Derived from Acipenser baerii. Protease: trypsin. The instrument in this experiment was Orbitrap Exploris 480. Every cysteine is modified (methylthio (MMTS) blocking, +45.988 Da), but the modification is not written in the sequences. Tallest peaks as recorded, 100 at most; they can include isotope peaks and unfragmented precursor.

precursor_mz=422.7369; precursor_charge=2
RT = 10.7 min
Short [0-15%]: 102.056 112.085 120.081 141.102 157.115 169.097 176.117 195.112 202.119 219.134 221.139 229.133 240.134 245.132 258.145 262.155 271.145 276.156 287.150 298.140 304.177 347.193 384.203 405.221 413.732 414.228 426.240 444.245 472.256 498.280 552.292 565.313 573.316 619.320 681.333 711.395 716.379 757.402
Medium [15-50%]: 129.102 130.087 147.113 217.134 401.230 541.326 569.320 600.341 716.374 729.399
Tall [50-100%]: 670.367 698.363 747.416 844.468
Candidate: PFRPAEK
Confidence in the match: 0.99
Mods: none
Molecular formula: C39H61N11O10
Calculated mass: 843.4603 Da
Share of listed intensity explained: 83%
Backbone bonds with an ion: 5 of 6
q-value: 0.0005
Order not fixed by the main ion series: F2-R3
Assigned peaks:
m/z 102.056: imm E
m/z 120.081: imm F
m/z 129.102: y1-H2O
m/z 130.087: y1-NH3
m/z 141.102: internal PA-CO
m/z 147.113: y1
m/z 169.097: internal PA
m/z 217.134: a2
m/z 258.145: y2-H2O
m/z 276.156: y2
m/z 298.140: internal PAE
m/z 304.177: internal FR
m/z 347.193: y3
m/z 384.203: b3-NH3
m/z 401.230: b3
m/z 413.732: precursor-H2O^2+
m/z 414.228: precursor-NH3^2+
m/z 426.240: y4-H2O
m/z 444.245: y4
m/z 498.280: b4
m/z 541.326: a5
m/z 552.292: b5-NH3
m/z 569.320: b5
m/z 670.367: a6
m/z 681.333: b6-NH3
m/z 698.363: b6
m/z 729.399: y6-H2O
m/z 747.416: y6
m/z 844.468: precursor